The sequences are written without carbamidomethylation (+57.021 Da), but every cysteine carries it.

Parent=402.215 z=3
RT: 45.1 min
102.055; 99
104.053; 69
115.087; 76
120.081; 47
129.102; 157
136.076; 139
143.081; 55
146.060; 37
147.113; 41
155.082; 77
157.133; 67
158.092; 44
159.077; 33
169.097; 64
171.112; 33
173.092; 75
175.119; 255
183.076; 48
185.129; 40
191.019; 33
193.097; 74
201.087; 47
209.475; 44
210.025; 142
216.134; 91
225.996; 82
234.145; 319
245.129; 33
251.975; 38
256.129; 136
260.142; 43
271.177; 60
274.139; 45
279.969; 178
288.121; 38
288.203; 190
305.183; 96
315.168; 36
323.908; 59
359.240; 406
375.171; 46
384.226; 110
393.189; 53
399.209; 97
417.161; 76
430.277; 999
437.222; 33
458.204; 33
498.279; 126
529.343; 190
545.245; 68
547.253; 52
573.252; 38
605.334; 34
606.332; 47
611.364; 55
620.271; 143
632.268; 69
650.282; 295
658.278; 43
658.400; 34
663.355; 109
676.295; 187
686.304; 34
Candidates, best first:
- MKSAEEVAALR | firm
Chemical formula: C50H89N15O17S
Theoretical neutral mass: 1203.6282 Da
Matched intensity: 41%
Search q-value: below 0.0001
Taxon: Liquorilactobacillus hordei
Neutral mass: 1203.623 Da
Annotated peaks:
102.055; 99 [immonium E]
104.053; 69 [immonium M]
115.087; 76 [?]
120.081; 47 [?]
129.102; 157 [?]
136.076; 139 [?]
143.081; 55 [?]
146.060; 37 [?]
147.113; 41 [?]
155.082; 77 [?]
157.133; 67 [?]
158.092; 44 [y1-NH3]
159.077; 33 [?]
169.097; 64 [?]
171.112; 33 [?]
173.092; 75 [?]
175.119; 255 [y1]
183.076; 48 [?]
185.129; 40 [?]
191.019; 33 [?]
193.097; 74 [?]
201.087; 47 [?]
209.475; 44 [?]
210.025; 142 [?]
216.134; 91 [?]
225.996; 82 [?]
234.145; 319 [?]
245.129; 33 [?]
251.975; 38 [?]
256.129; 136 [?]
260.142; 43 [b2]
271.177; 60 [y2-NH3]
274.139; 45 [?]
279.969; 178 [?]
288.121; 38 [SAE internal]
288.203; 190 [y2]
305.183; 96 [?]
315.168; 36 [?]
323.908; 59 [?]
359.240; 406 [y3]
375.171; 46 [?]
384.226; 110 [?]
393.189; 53 [?]
399.209; 97 [?]
417.161; 76 [SAEE internal]
430.277; 999 [y4]
437.222; 33 [?]
458.204; 33 [?]
498.279; 126 [?]
529.343; 190 [y5]
545.245; 68 [?]
547.253; 52 [b5]
573.252; 38 [?]
605.334; 34 [?]
606.332; 47 [?]
611.364; 55 [?]
620.271; 143 [?]
632.268; 69 [?]
650.282; 295 [?]
658.278; 43 [?]
658.400; 34 [?]
663.355; 109 [?]
676.295; 187 [b6]
686.304; 34 [?]

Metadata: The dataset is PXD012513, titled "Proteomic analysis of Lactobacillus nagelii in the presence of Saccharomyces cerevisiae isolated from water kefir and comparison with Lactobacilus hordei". Sample conditions: organism: Liquorilactobacillus hordei; strain: TMW 1.1822; material: whole culture cells; treatment: none (single culture); time: 10 hour; medium: water kefir medium. The proteins underwent trypsin digestion. Instrument used: Q Exactive HF. Fragmentation used: HCD.